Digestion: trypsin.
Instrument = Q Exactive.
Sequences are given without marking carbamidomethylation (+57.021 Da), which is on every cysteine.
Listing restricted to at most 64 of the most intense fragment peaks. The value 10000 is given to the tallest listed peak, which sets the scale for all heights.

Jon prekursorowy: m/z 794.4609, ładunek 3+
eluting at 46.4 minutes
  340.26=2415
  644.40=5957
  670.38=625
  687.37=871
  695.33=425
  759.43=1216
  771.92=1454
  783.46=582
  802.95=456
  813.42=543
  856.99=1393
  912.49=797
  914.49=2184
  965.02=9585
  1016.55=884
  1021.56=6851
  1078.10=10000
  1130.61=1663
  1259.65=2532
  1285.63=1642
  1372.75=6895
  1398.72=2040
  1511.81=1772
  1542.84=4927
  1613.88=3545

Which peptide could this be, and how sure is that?
LILLTDVAGILENKEDPSSLIK
Estimated probability: 99%
Lower-ranked matches: none in contention

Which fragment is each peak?
y20++ at 1078.10; y18++ at 965.02; y12+ at 1372.75; y19++ at 1021.56; y6+ at 644.40; y14+ at 1542.84; y15+ at 1613.88; y11+ at 1259.65; b3+ at 340.26; y17++ at 914.49; y10+ at 1130.61; y14++ at 771.92; y16++ at 856.99; y7+ at 759.43; y9+ at 1016.55; b15-H2O++ at 802.95

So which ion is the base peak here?
The peak at m/z 1078.10 is y20++: the last 20 residues (LLTDVAGILENKEDPSSLIK), charge 2+.